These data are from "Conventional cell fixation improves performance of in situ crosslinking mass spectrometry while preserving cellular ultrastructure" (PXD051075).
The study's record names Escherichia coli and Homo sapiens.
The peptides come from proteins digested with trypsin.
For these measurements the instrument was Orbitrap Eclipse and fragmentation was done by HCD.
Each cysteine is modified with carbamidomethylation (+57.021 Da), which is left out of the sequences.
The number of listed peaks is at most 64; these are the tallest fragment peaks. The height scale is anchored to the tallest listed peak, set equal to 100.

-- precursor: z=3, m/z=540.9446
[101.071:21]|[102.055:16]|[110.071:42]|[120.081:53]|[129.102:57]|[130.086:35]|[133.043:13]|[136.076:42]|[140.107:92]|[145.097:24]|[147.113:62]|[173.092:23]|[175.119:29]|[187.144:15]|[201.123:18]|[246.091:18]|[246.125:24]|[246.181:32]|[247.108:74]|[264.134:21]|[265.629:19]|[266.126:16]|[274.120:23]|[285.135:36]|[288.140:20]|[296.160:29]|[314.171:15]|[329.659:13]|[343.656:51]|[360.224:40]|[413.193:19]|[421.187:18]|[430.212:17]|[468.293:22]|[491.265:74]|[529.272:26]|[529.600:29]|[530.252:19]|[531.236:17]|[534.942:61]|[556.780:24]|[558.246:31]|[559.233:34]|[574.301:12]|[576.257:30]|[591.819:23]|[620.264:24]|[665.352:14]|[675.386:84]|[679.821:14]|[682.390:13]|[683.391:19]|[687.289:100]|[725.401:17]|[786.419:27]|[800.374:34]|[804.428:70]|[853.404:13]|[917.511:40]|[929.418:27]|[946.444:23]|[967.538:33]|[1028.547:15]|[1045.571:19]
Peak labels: 687.29 b5-NH3, 675.39 y5, 491.27 y4, 804.43 y6, 147.11 y1, 534.94 prec-H2O+++, 129.10 y1-H2O, 120.08 imm. F, 343.66 b5-H2O++, 110.07 imm. H, 136.08 imm. Y, 360.22 y3, 917.51 y7, 285.14 internal FH, 130.09 y1-NH3, 559.23 b4-NH3, 800.37 b6-NH3, 246.18 y2, 558.25 b4-H2O, 576.26 b4, 296.16 internal EK[Propionyl]-H2O, 786.42 y6-H2O, 929.42 b7-NH3, 556.78 b8-H2O++, 591.82 y9++, 946.44 b7, 274.12 b2-H2O, 264.13 a2, 101.07 a1, 413.19 internal FHQ, 1045.57 y8, 421.19 b3-H2O, 246.09 internal MN, 430.21 internal K[Propionyl]MN, 102.06 imm. E, 266.13 internal HQ, 1028.55 y8-NH3, 314.17 internal EK[Propionyl], 665.35 y10++
Top hit: QYFHQLEK[Propionyl]MNVK
Confidence in the match: 90%
Other contenders: none close
Chemical formula: C74H113N19O20S | Calculated monoisotopic mass: 1619.8130 Da | Precursor error: -0.6 ppm | Bond coverage: 10 of 11 | Protein: Leucine-rich PPR motif-containing protein, mitochondrial (LRPPRC, P42704) | Organism: Homo sapiens | Order not shown by the fragments: Q1-Y2